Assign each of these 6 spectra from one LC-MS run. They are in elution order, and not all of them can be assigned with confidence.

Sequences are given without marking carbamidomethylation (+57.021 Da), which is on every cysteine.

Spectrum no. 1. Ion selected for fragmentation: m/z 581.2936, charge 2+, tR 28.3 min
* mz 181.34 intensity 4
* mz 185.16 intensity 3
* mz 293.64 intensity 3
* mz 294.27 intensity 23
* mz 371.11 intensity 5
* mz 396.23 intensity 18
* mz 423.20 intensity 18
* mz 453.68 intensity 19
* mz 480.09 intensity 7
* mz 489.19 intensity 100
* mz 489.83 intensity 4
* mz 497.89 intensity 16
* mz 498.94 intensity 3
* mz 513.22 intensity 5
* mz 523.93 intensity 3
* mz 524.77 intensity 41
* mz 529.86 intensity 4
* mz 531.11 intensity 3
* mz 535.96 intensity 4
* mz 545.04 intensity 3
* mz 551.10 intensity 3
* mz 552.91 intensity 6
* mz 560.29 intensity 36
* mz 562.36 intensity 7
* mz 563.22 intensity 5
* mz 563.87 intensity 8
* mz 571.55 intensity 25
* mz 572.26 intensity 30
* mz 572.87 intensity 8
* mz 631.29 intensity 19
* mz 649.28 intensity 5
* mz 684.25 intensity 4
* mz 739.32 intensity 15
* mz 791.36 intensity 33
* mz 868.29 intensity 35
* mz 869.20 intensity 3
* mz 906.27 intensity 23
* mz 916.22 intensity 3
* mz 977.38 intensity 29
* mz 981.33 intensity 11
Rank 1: LAADCAHELR(+6) - almost certain
Error: +2.0 ppm
Protein: Dehydrogenase/reductase SDR family member 1 (Dhrs1, Q99L04)
Location: 173-182
Fragment annotation: y2 at 294.27; y3 at 423.20; y4 at 560.29; y5 at 631.29; y6 at 791.36; y6²⁺ at 396.23; y7 at 906.27; y7²⁺ at 453.68; y8 at 977.38; y8²⁺ at 489.19; y9²⁺ at 524.77; b2 at 185.16; b4 at 371.11; b7 at 739.32; b8 at 868.29; b9 at 981.33; b5-H2O at 513.22; prec-H2O²⁺ at 572.26; b8 iso1 at 869.20

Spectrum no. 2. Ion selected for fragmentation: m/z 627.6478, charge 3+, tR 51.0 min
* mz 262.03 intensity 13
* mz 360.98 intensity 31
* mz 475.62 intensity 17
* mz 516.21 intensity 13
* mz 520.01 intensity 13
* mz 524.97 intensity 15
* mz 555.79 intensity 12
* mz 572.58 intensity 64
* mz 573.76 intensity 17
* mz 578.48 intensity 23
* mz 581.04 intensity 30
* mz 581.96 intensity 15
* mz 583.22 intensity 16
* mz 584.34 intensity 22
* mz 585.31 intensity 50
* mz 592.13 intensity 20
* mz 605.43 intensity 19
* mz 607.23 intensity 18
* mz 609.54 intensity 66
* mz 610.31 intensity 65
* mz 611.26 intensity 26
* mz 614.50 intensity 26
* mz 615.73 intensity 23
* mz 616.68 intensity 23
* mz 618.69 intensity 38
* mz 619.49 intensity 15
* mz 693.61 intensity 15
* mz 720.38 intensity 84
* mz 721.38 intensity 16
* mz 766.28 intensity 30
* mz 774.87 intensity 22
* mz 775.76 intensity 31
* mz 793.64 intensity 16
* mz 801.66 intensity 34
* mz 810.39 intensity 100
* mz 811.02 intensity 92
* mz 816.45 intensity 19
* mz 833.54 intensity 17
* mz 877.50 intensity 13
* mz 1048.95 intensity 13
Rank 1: TCAYTNHTVLPEALER(+6) - highly likely
Error: +1.2 ppm
Fragment annotation: y6 at 720.38; y6²⁺ at 360.98; y7 at 833.54; y12²⁺ at 693.61; y13²⁺ at 774.87; y14²⁺ at 810.39; b2 at 262.03; b8²⁺ at 475.62; b9²⁺ at 524.97; b10²⁺ at 581.04; y5-H2O at 605.43; y7-NH3 at 816.45; y6 iso1 at 721.38

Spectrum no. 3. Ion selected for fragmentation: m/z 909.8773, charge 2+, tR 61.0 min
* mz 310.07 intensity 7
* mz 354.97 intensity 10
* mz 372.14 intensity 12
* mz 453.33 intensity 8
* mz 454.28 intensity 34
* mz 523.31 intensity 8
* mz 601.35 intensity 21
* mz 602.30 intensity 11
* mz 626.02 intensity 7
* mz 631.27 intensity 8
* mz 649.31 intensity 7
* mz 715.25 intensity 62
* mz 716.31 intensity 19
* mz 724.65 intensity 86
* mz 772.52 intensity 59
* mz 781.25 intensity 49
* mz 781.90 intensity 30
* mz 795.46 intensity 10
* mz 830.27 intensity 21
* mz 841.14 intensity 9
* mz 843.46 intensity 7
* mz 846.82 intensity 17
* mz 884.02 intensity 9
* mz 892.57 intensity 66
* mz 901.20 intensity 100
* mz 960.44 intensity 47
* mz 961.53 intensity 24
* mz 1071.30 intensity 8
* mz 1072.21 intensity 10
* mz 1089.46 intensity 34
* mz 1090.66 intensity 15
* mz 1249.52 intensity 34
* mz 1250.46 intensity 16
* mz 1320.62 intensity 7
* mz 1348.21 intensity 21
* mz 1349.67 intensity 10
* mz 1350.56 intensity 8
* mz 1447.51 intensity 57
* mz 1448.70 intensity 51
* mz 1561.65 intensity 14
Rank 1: CPNPTCENMNFSWR(+6) - almost certain
Error: +1.2 ppm
Fragment annotation: y3 at 454.28; y4 at 601.35; y5 at 715.25; y7 at 960.44; y8 at 1089.46; y9 at 1249.52; y10 at 1350.56; y11 at 1447.51; y11²⁺ at 724.65; y12 at 1561.65; y12²⁺ at 781.25; y13²⁺ at 830.27; b3 at 372.14; y12-H2O²⁺ at 772.52; b3-NH3 at 354.97; prec-H2O²⁺ at 901.20; y4 iso1 at 602.30; y5 iso1 at 716.31; y7 iso1 at 961.53; y8 iso1 at 1090.66; y9 iso1 at 1250.46; y11 iso1 at 1448.70

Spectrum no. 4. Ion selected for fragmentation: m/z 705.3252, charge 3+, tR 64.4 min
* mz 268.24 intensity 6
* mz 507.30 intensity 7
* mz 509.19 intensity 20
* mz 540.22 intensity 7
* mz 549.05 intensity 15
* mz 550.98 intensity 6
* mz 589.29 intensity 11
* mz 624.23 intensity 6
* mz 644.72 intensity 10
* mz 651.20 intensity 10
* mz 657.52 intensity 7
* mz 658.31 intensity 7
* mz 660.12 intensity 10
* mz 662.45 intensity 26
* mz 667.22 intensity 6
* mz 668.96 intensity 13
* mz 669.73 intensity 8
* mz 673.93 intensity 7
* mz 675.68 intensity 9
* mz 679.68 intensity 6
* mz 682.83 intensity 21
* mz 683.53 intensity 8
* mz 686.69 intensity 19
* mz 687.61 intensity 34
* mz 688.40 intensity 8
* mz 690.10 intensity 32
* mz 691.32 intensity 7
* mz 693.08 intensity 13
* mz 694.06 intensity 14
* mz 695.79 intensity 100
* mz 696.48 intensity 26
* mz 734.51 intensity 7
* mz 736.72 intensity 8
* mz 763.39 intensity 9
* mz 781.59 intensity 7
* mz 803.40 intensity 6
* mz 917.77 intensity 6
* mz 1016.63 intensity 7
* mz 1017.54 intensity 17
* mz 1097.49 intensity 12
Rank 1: GWGPHCEICPFEGTVAYK(+6) - about even
Fragment annotation: y9 at 1017.54; y9²⁺ at 509.19; y17³⁺ at 686.69; b5²⁺ at 268.24; b9 at 1097.49; b9²⁺ at 549.05; y13-H2O²⁺ at 781.59; b9-H2O²⁺ at 540.22; b11-H2O²⁺ at 662.45; a5 at 507.30; a6 at 667.22

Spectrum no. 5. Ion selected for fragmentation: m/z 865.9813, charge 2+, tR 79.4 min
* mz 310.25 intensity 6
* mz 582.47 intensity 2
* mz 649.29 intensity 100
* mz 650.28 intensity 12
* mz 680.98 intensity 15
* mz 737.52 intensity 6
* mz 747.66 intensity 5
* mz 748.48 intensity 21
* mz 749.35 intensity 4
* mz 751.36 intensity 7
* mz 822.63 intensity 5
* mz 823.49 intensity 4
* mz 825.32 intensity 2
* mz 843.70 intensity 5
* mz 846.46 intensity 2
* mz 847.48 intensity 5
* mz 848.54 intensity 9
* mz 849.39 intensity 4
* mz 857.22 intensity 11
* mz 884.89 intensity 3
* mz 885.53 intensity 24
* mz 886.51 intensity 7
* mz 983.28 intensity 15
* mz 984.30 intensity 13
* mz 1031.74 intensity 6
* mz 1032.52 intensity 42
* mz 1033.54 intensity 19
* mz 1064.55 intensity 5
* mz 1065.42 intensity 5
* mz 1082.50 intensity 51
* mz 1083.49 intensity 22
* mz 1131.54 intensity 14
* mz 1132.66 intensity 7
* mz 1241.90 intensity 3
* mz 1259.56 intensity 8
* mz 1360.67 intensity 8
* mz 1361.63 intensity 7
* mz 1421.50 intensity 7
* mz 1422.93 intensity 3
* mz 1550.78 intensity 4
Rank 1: ASVITQVFHVPLEER(+6) - almost certain
Error: +1.3 ppm
Protein: Vigilin (Hdlbp, Q8VDJ3)
Location: 73-87
Fragment annotation: y2 at 310.25; y5 at 649.29; y6 at 748.48; y7 at 885.53; y8 at 1032.52; y9 at 1131.54; y10 at 1259.56; y11 at 1360.67; y11²⁺ at 680.98; y12²⁺ at 737.52; b8 at 846.46; b9 at 983.28; b10 at 1082.50; b14 at 1550.78; b10-H2O at 1064.55; prec-H2O²⁺ at 857.22; y5 iso1 at 650.28; y6 iso1 at 749.35; y7 iso1 at 886.51; y8 iso1 at 1033.54; b10 iso1 at 1083.49; y9 iso1 at 1132.66; y11 iso1 at 1361.63

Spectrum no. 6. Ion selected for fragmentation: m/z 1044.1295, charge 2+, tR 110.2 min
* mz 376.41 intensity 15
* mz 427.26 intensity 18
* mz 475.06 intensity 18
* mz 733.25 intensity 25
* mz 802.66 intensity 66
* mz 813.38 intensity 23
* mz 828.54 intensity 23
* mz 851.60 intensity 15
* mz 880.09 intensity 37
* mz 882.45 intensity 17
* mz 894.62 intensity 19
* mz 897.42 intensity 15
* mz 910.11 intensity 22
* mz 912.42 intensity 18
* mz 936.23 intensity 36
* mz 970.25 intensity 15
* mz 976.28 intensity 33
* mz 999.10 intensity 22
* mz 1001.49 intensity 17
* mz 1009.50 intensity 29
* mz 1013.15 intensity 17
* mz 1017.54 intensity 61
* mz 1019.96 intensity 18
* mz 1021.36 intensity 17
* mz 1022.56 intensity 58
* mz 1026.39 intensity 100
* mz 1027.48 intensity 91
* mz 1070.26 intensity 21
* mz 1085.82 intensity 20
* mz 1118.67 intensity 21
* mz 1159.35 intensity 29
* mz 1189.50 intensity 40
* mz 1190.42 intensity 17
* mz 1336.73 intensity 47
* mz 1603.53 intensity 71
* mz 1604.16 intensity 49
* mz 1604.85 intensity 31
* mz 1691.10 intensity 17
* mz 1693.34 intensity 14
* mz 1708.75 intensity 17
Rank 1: VVTIAPGLFATPLLTTLPEK(+6) - highly likely
Error: +2.8 ppm
Protein: 3-hydroxyacyl-CoA dehydrogenase type-2 (Hsd17b10, O08756)
Location: 193-212
Fragment annotation: y9 at 1017.54; y10 at 1118.67; y11 at 1189.50; y12 at 1336.73; y15 at 1603.53; y15²⁺ at 802.66; y17²⁺ at 894.62; b17 at 1708.75; y4-NH3 at 475.06; b8-H2O at 733.25; b17-H2O at 1691.10; y11 iso1 at 1190.42

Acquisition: The origin of the sample is Mus musculus. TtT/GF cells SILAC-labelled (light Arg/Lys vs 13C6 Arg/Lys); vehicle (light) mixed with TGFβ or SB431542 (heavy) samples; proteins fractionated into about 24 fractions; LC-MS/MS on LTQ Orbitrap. Enzyme used for proteolysis: trypsin. Spectra from LTQ Orbitrap. Fragment tolerance: 0.5 m/z.